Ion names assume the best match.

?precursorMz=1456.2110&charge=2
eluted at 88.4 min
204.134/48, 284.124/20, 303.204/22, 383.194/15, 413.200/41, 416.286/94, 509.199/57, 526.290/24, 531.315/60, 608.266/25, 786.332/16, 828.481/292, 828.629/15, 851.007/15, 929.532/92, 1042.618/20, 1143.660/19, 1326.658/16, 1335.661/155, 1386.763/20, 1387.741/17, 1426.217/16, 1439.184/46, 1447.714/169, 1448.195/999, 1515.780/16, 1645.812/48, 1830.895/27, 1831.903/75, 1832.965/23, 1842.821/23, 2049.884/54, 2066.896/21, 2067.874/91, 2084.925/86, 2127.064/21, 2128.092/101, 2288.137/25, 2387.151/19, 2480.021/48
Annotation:
| m/z | ion |
|---|---|
| 204.134 | y2 |
| 303.204 | y3 |
| 416.286 | y4 |
| 531.315 | y5 |
| 828.481 | y8 |
| 929.532 | y9 |
| 1042.618 | y10 |
| 1143.660 | y11 |
| 1386.763 | y14 |
| 1515.780 | y15 |
| 1830.895 | y17 |
| 2127.064 | y20 |
| 1326.658 | y25-NH3++ |
| 509.199 | b5-NH3 |
| 608.266 | b6-NH3 |
| 2066.896 | b19-NH3 |
| 1447.714 | parent-NH3++ |
| 284.124 | internal PGE |
| 383.194 | internal PGEV |
| 413.200 | internal PSLD |
| 526.290 | internal PSLDL |
Proposed peptides:
1. QNPGEVC[+57.0215]PAKWEEGGETLTPSLDLVGK - 90%
Mods: carbamidomethylation on C7; Chemical formula: C126H199N33O44S; Monoisotopic mass: 2910.4069 Da; Mass error: +0.2 ppm; Matched intensity: 37%; Backbone bonds with an ion: 12 of 26; Protein: Alkyl hydroperoxide reductase C (ahpC, P80239); Position in protein: 160-186; Species: Bacillus subtilis; Observed mass: 2910.407 Da

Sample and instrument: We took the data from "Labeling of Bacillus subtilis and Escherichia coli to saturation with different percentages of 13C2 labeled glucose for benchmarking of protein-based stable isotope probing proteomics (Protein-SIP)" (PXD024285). Species in the dataset: Escherichia coli and Bacillus subtilis subsp. subtilis 6051-HGW. Recorded for this sample: strain: ATCC 6051; material: cells; medium: Bacillus minimal medium with glucose; treatment: glucose-2-13C labeling; dose: 0% 13C2 glucose (natural abundance). Cleavage enzyme: trypsin. The peptide ions were fragmented by HCD; the mass spectrometer was Q Exactive Plus.